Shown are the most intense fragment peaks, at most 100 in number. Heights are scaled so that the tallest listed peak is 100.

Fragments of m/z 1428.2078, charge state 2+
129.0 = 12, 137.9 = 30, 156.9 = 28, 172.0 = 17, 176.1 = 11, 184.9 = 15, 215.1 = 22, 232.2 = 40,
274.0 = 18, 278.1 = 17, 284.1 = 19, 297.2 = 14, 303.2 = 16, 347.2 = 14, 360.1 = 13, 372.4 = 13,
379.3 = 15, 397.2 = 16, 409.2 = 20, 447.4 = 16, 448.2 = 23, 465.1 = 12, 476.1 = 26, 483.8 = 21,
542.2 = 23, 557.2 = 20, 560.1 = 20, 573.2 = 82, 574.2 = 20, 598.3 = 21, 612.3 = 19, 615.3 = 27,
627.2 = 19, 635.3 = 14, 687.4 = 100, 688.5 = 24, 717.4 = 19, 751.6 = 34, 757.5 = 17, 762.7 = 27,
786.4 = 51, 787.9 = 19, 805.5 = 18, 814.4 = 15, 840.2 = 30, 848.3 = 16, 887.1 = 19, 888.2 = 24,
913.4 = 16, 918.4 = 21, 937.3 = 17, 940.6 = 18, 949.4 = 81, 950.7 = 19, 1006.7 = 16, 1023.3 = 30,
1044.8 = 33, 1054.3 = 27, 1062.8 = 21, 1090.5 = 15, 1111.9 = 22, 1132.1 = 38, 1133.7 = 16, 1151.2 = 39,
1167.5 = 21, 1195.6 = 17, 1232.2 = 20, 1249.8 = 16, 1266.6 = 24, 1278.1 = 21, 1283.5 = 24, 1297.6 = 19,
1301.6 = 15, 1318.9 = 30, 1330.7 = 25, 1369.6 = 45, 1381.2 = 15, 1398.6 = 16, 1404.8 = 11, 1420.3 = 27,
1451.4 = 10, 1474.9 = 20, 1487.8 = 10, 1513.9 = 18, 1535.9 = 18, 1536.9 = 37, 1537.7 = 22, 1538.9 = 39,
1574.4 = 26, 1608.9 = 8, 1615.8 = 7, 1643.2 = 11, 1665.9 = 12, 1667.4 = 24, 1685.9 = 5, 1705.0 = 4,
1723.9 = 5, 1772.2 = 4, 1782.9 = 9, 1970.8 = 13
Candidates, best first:
1. LTYSIVGSQIQGAPASSFVYVNPEDGR, probability 99%
Chemical formula: C127H195N33O42; Share of listed intensity explained: 29%; Source protein: Protocadherin gamma-C5 (Pcdhgc5, Q91XW9); Protein positions: 489-515; Species: Mus musculus; Measured neutral mass: 2854.401 Da; Stretches of unproven order: L1-T2, Y3-S4, I5-I10, P14-A15, F18-Y20, G26-R27
Peaks accounted for:
y2: 232.2
y3: 347.2
y4: 476.1
y5: 573.2
y6: 687.4
y7: 786.4
y10: 1195.6
y12: 1369.6
y15: 1608.9
y16: 1665.9
b2: 215.1
b4: 465.1
b10: 1062.8
b13: 1318.9
b3-H2O: 360.1
b13-NH3: 1301.6
y8 or b9: 949.4
y5 M+1: 574.2
y6 M+1: 688.5

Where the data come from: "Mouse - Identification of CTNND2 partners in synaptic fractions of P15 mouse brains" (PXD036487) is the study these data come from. Sample species: Mus musculus. Sample details: strain: Swiss; material: brain synaptic membrane fraction; time: postnatal day 15. Proteins were cut into peptides with trypsin. MS2 spectra: HCD, acquired on Orbitrap Fusion. Fragment tolerance: 0.5 m/z.